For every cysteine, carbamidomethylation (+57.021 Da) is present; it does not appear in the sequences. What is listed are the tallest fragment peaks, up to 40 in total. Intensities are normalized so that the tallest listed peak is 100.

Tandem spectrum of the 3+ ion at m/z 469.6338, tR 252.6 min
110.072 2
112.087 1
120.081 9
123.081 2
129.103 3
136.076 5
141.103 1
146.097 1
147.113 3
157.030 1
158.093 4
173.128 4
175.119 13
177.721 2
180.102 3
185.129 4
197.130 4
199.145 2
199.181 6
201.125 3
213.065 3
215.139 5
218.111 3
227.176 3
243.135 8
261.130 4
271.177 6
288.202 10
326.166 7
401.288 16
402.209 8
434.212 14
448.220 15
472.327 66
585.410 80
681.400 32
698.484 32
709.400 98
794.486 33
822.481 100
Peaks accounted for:
822.48: b(8)+
709.40: b(7)+
585.41: y(5)+
472.33: y(4)+
794.49: a(8)+
698.48: y(6)+
681.40: a(7)+
401.29: y(3)+
175.12: y(1)+
288.20: y(2)+
402.21: b(4)+
271.18: y(2)-NH3+
199.18: internal LL-CO
158.09: y(1)-NH3+
185.13: internal LA
227.18: internal LL
218.11: a(3)+
112.09: immonium R-NH3
Match: SGTRPPLLLALLR
Certainty: 99%
Monoisotopic mass: 1405.8769 Da | Precursor error: +1.9 ppm | Intensity explained: 83% | Backbone bonds with an ion: 7 of 12 | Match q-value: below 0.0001 | Protein match: Non-specific serine/threonine protein kinase (BN1205_015350, B9Q562) | Observed mass: 1405.880 Da

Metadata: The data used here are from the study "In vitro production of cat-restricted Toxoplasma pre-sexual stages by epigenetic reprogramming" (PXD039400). The study's record names Homo sapiens and Toxoplasma gondii RH. The sample: strain: RH AP2XII-1 mAID / AP2XI-2 mAID; material: infected human foreskin fibroblast cells; genotype: AP2XII-1 and AP2XI-2 conditional double knockdown (auxin-inducible degron); treatment: indole-3-acetic acid (AP2 depletion); time: 48 h; medium: DMEM with 10% fetal bovine serum. The sample was digested using trypsin. For these measurements the instrument was Q Exactive HF.